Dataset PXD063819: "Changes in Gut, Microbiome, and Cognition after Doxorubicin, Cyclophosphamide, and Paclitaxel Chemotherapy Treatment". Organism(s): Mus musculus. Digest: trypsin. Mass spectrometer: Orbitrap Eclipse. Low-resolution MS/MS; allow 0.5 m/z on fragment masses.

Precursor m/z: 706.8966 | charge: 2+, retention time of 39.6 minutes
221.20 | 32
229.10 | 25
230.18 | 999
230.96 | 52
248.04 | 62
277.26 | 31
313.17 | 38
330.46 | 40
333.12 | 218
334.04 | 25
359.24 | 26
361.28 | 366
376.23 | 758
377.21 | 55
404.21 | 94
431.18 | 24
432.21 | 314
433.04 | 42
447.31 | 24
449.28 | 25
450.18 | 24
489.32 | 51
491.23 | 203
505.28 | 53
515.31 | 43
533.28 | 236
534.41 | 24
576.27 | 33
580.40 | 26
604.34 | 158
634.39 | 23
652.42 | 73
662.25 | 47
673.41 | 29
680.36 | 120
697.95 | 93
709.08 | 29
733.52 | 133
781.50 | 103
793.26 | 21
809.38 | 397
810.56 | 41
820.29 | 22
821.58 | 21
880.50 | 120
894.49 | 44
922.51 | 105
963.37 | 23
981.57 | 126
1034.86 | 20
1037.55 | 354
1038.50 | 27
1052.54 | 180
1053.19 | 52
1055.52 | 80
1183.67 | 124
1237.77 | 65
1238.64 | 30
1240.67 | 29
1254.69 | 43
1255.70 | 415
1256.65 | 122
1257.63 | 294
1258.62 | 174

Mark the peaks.
ion	m/z
y1	376.23
b5	809.38
b1	361.28
b7	1037.55
b2	432.21
b3	533.28
a1	333.12
y2 or y6^2	491.23
y7	1052.54
y3	604.34
y4	733.52
y6	981.57
b4	680.36
y5	880.50
b6	922.51
a5	781.50
a2	404.21
precursor-H2O^2	697.95
a4	652.42
y1 iso1	377.21
a3	505.28
b4-H2O	662.25
a6	894.49
b3-H2O	515.31
b2 iso1	433.04
b5 iso1	810.56
b7 iso1	1038.50
y1-NH3	359.24
b3 iso1	534.41

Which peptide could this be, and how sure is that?
- [+229.1629]-MATFEIDK[+229.1629] (0.99)

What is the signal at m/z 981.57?
You are looking at y6 at m/z 981.57, which corresponds to the last 6 residues (TFEIDK), charge 1+.

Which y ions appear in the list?
y1, y3, y4, y5, y6 and y7.